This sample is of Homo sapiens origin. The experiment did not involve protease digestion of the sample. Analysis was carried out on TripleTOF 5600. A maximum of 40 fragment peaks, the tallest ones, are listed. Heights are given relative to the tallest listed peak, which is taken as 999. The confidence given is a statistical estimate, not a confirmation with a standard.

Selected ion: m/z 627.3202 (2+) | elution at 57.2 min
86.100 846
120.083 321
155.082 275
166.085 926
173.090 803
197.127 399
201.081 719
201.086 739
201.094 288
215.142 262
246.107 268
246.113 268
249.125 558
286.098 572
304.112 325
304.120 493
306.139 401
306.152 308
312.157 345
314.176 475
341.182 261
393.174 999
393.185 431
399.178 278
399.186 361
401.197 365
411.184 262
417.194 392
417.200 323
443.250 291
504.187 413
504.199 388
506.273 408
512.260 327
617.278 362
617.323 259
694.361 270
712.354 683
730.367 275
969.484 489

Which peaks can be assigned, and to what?
120.08 imm F, 166.09 y1, 173.09 a2, 201.09 b2, 246.11 int. SGT, 249.13 y2-H2O, 304.11 int. SDT, 306.14 y3-H2O, 314.18 b3, 393.17 y4-H2O, 401.20 b4, 411.18 y4, 417.19 int. ISDT, 443.25 int. DTII, 617.28 b6, 712.35 b7-H2O, 730.37 b7, 969.48 b10-H2O

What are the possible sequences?
AEISDTIISGTF
Reliability: secure